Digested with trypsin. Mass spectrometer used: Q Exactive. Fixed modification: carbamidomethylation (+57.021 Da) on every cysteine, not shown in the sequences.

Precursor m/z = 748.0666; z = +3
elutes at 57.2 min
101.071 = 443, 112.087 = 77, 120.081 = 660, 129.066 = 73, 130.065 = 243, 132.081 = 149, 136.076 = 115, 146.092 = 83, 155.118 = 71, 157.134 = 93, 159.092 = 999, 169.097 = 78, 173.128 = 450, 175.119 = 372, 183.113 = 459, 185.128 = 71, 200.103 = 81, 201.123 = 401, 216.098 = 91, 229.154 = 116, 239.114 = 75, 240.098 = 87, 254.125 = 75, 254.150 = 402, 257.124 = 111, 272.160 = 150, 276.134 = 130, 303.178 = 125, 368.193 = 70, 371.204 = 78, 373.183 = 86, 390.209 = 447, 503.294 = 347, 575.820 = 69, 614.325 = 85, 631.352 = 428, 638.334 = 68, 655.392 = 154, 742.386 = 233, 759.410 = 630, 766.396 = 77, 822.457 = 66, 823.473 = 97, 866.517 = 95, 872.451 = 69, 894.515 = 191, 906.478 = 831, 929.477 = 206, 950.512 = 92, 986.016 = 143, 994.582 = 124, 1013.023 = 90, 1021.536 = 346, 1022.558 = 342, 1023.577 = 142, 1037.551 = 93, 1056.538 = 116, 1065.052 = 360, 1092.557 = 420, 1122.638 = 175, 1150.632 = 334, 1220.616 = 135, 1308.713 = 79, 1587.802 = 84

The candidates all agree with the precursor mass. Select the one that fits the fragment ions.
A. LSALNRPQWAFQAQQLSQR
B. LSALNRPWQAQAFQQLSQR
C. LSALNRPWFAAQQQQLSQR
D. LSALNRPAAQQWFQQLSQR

D = LSALNRPAAQQWFQQLSQR. b and y ions with a match: 16 for A, 17 for B, 17 for C and 23 for D.

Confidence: 0.99
Annotation: 101.071 -> Imm-Q | 112.087 -> Imm-R-NH3 | 120.081 -> Imm-F | 157.134 -> AL-CO internal | 159.092 -> Imm-W | 169.097 -> PA internal | 173.128 -> a2+ | 175.119 -> y1+ | 183.113 -> b2-H2O+ | 185.128 -> AL internal | 200.103 -> AQ internal | 201.123 -> b2+ | 216.098 -> SQ internal | 254.150 -> b3-H2O+ | 257.124 -> QQ internal | 272.160 -> b3+ | 276.134 -> FQ internal | 303.178 -> y2+ | 368.193 -> PAAQ internal | 371.204 -> y6-H2O++ | 373.183 -> y3-NH3+ | 390.209 -> y3+ | 503.294 -> y4+ | 575.820 -> b11++ | 614.325 -> y5-NH3+ | 631.352 -> y5+ | 655.392 -> b6+ | 742.386 -> b13++ | 759.410 -> y6+ | 823.473 -> b8+ | 866.517 -> a9+ | 872.451 -> y14++ | 894.515 -> b9+ | 906.478 -> y7+ | 929.477 -> y15++ | 986.016 -> y16++ | 1013.023 -> y17-NH3++ | 1021.536 -> y17++ | 1056.538 -> y18-NH3++ | 1065.052 -> y18++ | 1092.557 -> y8+ | 1122.638 -> a11+ | 1150.632 -> b11+ | 1220.616 -> y9+ | 1587.802 -> y13+